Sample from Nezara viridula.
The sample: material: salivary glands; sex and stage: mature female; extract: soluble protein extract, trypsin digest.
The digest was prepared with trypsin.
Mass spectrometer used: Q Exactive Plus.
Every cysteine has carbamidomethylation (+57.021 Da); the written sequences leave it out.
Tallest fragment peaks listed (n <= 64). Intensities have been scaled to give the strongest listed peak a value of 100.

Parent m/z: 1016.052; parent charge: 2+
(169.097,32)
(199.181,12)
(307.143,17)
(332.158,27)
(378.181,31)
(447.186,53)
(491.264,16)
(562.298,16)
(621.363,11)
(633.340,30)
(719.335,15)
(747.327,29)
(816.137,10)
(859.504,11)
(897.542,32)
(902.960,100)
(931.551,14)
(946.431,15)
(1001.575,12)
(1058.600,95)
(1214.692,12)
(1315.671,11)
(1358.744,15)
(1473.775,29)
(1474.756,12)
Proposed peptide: LIPAYDGSGVGAALIAAIACK
Est. probability: 0.99
Competing matches: none found
Modified residues: only the fixed ones; Molecular formula: C91H151N23O27S; Matched intensity: 77%; Bonds covered: 12 of 20; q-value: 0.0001; Protein: Phosphotransferase (NEZAVI_LOCUS15911, A0A9P0HU66); Position in protein: 445-465; Protein's organism: Nezara viridula; Observed mass: 2030.089 Da
Assigned peaks:
y2 307.143
y3 378.181
y4 491.264
y5 562.298
y6 633.340
y8 859.504
y10 1001.575
y11 1058.600
y13 1214.692
y15 1358.744
y16 1473.775
y19++ 902.960
a2 199.181
int. PA 169.097
int. PAY 332.158
int. PAYD 447.186